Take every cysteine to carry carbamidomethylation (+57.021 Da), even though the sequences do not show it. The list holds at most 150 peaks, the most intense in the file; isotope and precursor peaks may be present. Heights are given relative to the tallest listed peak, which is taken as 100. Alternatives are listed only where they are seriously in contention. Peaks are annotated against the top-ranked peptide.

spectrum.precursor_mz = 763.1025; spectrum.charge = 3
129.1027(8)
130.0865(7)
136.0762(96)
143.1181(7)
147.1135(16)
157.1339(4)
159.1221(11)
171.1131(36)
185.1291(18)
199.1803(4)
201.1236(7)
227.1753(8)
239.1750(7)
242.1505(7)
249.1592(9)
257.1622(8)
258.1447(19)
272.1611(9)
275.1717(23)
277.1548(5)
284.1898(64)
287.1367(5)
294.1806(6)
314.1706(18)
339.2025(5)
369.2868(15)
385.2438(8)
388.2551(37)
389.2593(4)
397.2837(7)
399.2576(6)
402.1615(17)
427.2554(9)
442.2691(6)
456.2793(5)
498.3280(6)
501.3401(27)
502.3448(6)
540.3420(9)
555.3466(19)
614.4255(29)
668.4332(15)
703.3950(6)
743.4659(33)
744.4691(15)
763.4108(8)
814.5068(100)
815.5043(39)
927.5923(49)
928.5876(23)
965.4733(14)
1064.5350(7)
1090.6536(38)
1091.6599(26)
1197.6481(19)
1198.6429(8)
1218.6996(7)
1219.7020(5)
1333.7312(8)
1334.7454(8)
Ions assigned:
m/z 129.1027: y1-H2O
m/z 130.0865: y1-NH3
m/z 136.0762: imm. Y
m/z 143.1181: a2
m/z 147.1135: y1
m/z 157.1339: int. AL-CO
m/z 171.1131: b2
m/z 185.1291: int. AL
m/z 199.1803: int. LI-CO
m/z 227.1753: int. LI
m/z 242.1505: int. LQ
m/z 249.1592: int. YL-CO
m/z 257.1622: y2-H2O
m/z 258.1447: y2-NH3
m/z 272.1611: int. ITG
m/z 275.1717: y2
m/z 277.1548: int. YL
m/z 287.1367: int. TGQ
m/z 314.1706: int. LAE
m/z 369.2868: a4
m/z 385.2438: int. LITG
m/z 388.2551: y3
m/z 389.2593: y3 13C
m/z 397.2837: b4
m/z 399.2576: int. ALIT
m/z 402.1615: int. TGQD
m/z 427.2554: int. LAEL
m/z 498.3280: b5
m/z 501.3401: y4
m/z 502.3448: y4 13C
m/z 555.3466: b6
m/z 614.4255: y5
m/z 668.4332: b7
m/z 743.4659: y6
m/z 744.4691: y6 13C
m/z 814.5068: y7
m/z 815.5043: y7 13C
m/z 927.5923: y8
m/z 928.5876: y8 13C
m/z 1090.6536: y9
m/z 1091.6599: y9 13C
m/z 1197.6481: b13
m/z 1198.6429: b13 13C
m/z 1218.6996: y11
m/z 1219.7020: y11 13C
m/z 1333.7312: y12
m/z 1334.7454: y12 13C
Suggested sequence: VALITGITGQDGAYLAELLLQK
Posterior probability: 99%
Theoretical neutral mass: 2286.2835 Da
Precursor mass error: +0.9 ppm
Explained intensity: 85%
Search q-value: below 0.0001
Stretches of unproven order: V1-A2, T8-Q10, G12-A13

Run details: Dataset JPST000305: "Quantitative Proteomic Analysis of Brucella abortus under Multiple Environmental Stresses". Organism of origin: Brucella abortus. The sample: strain: 104-M; material: cells. The protease here was trypsin. Mass spectrometer used: Q Exactive.